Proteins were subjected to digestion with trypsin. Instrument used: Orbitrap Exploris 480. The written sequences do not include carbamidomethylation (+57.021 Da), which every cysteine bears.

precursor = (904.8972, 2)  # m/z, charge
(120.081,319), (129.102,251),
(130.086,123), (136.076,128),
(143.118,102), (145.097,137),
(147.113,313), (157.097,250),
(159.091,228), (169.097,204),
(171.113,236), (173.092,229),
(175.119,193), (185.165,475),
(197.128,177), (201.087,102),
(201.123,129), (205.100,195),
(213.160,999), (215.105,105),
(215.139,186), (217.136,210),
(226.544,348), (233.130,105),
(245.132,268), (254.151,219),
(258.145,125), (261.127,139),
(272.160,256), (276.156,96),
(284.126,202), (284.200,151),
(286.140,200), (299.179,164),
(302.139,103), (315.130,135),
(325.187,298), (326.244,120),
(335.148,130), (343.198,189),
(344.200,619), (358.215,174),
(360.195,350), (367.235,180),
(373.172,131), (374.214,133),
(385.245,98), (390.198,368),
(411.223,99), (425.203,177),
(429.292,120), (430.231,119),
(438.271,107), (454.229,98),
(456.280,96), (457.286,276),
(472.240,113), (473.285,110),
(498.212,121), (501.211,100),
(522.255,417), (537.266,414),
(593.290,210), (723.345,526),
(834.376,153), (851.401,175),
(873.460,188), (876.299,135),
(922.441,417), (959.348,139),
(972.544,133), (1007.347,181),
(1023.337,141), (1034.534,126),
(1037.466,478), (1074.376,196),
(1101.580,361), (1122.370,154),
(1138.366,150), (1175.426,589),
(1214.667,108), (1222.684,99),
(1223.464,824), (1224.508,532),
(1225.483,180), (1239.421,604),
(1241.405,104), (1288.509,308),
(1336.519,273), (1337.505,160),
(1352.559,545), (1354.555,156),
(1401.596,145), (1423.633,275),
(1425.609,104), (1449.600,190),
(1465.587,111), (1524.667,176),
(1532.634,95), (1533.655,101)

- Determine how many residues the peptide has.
  The peptide is 14 residues long.

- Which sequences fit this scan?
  {"VLMLITDM(ox)CSMYCR": "90%", "VLMLITDMCSM(ox)YCR": "5%"}
The peaks do not settle the modification site.

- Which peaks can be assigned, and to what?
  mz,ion
175.12,y1
335.15,y2
498.21,y3
876.30,y6
1023.34,y7
1138.37,y8
1239.42,y9
1465.59,y11
213.16,b2
344.20,b3
457.29,b4
959.35,y7-CH4SO
1074.38,y8-CH4SO
1175.43,y9-CH4SO
1288.51,y10-CH4SO
1401.60,y11-CH4SO
1532.63,y12-CH4SO
185.17,a2
136.08,Y immonium
Likely co-fragmented peptide: LGLTAEWDAQWFNEK/2 at m/z 904.44, with y1 147.11, b2 171.11, y2 276.16, b4 385.25, y3 390.20, b5 456.28, y4 537.27, y5 723.35, y6 851.40, y7 922.44, y8 1037.47, y12 1524.67